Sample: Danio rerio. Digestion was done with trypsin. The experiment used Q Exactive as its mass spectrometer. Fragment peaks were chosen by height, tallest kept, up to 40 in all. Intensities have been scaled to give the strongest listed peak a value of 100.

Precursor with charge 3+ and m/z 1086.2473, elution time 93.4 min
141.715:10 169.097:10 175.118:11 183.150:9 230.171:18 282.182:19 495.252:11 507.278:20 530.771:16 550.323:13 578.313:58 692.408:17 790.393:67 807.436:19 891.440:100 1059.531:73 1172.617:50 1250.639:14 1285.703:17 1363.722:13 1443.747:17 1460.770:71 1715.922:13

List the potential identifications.
1. (+229.16)-YNAPDTPALLQQAALPLLTNDDC(+57.02)K(+229.16)R (prob. 99%)

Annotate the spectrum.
{"int(AP)": 169.10, "y1": 175.12, "tag ion": 230.17, "int(PAL)": 282.18, "b2": 507.28, "a3": 550.32, "b3": 578.31, "y3": 692.41, "b5": 790.39, "y4": 807.44, "b6": 891.44, "b8": 1059.53, "b9": 1172.62, "y8": 1250.64, "b10": 1285.70, "y9": 1363.72, "y10-17": 1443.75, "y10": 1460.77, "y13": 1715.92}

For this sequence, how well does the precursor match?
The deviation from the calculated m/z of 1086.2515 is -3.9 ppm.